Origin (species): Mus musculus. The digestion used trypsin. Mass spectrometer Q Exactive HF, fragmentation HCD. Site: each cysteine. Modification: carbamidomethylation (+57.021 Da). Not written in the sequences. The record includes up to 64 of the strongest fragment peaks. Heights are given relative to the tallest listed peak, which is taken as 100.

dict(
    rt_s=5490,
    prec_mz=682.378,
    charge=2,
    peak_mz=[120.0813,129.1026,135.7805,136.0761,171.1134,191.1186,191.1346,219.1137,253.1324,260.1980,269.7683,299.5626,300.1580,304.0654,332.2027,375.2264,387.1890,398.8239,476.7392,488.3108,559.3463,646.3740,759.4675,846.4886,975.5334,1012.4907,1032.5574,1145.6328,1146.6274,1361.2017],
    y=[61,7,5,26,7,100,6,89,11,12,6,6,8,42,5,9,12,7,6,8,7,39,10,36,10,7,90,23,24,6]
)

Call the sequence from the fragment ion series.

The precursor m/z of 682.378 at charge 2+ translates to a neutral mass of 1362.741 Da.

With water plus a proton (19.018) as the starting point, the y ladder from the C-terminus reads:
y2 260.1980: +241.1802 = a gap that may be K + L/I (this step gives no order)
y3 375.2264: +115.0284 = D
y4 488.3108: +113.0844 = L/I
y5 559.3463: +71.0355 = A
y6 646.3740: +87.0277 = S
y7 759.4675: +113.0935 = L/I
y8 846.4886: +87.0211 = S
y9 975.5334: +129.0448 = E
y10 1032.5574: +57.0240 = G
y11 1145.6328: +113.0754 = L/I
Step from the final y ion to the whole peptide (MH+): 218.12 = a gap that may be A + F (this step gives no order)

Starting from a proton (1.007), the b series reads from the N-terminus:
b2 219.1137: +218.1064 = a gap that may be A + F (this step gives no order)
b3 332.2027: +113.0890 = L/I

Together the steps give [218.1064 Da]LGESLSALD[241.1802 Da], with each open stretch written as its mass. Each L may be isoleucine.

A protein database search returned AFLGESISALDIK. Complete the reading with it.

Gap 218.1064 -> AF (218.106)
Gap 241.1802 -> IK (241.179)
Total: 1362.739 Da calculated, 1362.741 Da from the precursor.

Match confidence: firm, 99%
Peaks accounted for: 260.1980 (y(2)), 375.2264 (y(3)), 488.3108 (y(4)), 559.3463 (y(5)), 646.3740 (y(6)), 759.4675 (y(7)), 846.4886 (y(8)), 975.5334 (y(9)), 1032.5574 (y(10)), 1145.6328 (y(11)), 219.1137 (b(2)), 332.2027 (b(3)), 129.1026 (y(1)-H2O), 191.1186 (a(2)), 171.1134 (int. LG), 300.1580 (int. LGE), 387.1890 (int. LGES), 120.0813 (imm F), 1146.6274 (y(11) M+1)